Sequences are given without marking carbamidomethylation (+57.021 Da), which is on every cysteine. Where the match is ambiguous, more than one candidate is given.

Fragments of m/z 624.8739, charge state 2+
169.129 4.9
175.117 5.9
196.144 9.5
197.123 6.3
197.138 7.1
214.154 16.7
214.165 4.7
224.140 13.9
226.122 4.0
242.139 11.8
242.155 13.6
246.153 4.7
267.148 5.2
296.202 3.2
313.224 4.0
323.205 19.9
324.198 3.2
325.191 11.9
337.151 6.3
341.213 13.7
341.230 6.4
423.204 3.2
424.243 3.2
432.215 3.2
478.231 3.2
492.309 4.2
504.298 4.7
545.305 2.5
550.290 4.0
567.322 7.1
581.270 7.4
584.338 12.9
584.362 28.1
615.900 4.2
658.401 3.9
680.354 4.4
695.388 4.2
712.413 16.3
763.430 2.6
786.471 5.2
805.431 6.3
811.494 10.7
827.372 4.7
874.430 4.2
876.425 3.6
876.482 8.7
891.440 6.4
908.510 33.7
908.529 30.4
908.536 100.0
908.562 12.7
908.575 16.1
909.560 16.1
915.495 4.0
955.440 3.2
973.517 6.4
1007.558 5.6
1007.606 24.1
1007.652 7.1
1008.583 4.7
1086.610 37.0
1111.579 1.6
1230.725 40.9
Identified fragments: 175.117 is y_1 +R, 246.153 is y_2 +A, 584.362 is y_5 +PQL, 712.413 is y_6 +Q, 811.494 is y_7 +V, 908.529 is y_8 +P, 1007.606 is y_9 +V, 504.298 is y_9^2+, 341.213 is b_3 +QIV, 341.230 is y_3-H2O, 567.322 is y_5-NH3, 695.388 is y_6-NH3, 224.140 is b_2-H2O, 323.205 is b_3-H2O, 324.198 is b_3-NH3, 214.154 is a_2, 313.224 is a_3
Proposed peptide: QIVPVQPQLAR
Est. probability: 0.99
Could also be: none
PTMs: none; Formula: C56H97N17O15; Share of listed intensity explained: 31%; Cleavages seen: 7 of 10; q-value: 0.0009; Residues whose order the peaks leave open: Q1-I2, P7-L9

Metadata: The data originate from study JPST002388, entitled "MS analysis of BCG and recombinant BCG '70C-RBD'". Conditions of this sample: organism: Mycobacterium bovis BCG; medium: Sauton medium; extract: SDS-PAGE gel band, in-gel trypsin digest. The proteins underwent trypsin digestion. MS instrument: TripleTOF 5600.